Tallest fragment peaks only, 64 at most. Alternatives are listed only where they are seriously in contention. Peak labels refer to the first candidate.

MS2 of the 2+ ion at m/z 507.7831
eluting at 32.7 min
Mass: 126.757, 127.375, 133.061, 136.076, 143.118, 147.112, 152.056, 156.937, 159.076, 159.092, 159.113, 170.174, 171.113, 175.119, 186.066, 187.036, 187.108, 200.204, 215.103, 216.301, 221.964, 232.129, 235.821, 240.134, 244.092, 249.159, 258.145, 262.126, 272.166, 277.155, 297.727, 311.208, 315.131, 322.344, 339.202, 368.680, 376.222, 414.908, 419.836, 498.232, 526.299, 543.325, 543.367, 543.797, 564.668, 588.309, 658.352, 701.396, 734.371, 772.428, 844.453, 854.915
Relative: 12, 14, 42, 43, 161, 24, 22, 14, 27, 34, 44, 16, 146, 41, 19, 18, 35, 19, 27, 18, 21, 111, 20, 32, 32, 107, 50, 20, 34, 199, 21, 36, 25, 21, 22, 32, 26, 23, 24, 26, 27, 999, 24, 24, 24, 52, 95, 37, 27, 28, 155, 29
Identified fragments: y_1+ = 175.119, y_5+ = 543.325, y_5++ = 272.166, y_6+ = 658.352, y_8+ = 844.453, b_2+ = 171.113, b_3+ = 258.145, y_5-NH3+ = 526.299, b_3-H2O+ = 240.134, b_4-H2O+ = 339.202, a_2+ = 143.118, int. AS = 159.076, int. SV-CO = 159.113, int. SV = 187.108, int. VD = 215.103
Best hit: VASVDPGTLR, probability 99%
Modifications: none | Calculated mass: 1013.5506 Da | Protein: YciK family oxidoreductase (THSYN_16605, A0A2K8U9Y7) | Taxon: Candidatus Thiodictyon | Neutral mass: 1013.552 Da

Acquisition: Sample from Candidatus Thiodictyon syntrophicum str. Cad16. Experimental condition: strain: Cad16T; genome: GCA_002813775.1; material: cells from in situ dialysis bag culture; medium: autotrophic Pfennig's medium II; setting: Lake Cadagno chemocline, in situ. Enzymatic digestion was performed using trypsin. Instrument and fragmentation method: Q Exactive, HCD.